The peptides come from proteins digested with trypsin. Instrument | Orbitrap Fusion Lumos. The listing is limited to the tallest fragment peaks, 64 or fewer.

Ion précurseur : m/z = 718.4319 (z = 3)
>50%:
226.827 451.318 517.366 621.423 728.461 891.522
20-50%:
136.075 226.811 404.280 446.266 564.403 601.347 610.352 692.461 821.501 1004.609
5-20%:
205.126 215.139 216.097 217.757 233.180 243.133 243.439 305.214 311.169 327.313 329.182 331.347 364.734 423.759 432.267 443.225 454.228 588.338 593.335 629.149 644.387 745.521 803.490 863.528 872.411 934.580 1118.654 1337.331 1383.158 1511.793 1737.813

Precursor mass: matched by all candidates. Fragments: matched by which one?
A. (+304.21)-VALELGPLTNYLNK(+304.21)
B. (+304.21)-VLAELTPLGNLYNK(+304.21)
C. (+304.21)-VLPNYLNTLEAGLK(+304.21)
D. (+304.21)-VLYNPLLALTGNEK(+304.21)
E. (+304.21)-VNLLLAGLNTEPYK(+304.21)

The answer is C.

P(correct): 99%
Peak annotations:
136.075	immonium Y
215.139	int TL
216.097	int NT
243.133	int LE
305.214	cleaved tag
311.169	int LNT-18
329.182	int LNT
404.280	b1
451.318	y1
517.366	b2
564.403	y2
621.423	y3
692.461	y4
728.461	b4
803.490	y5-18
821.501	y5
863.528	a5
891.522	b5
934.580	y6
1004.609	b6
1118.654	b7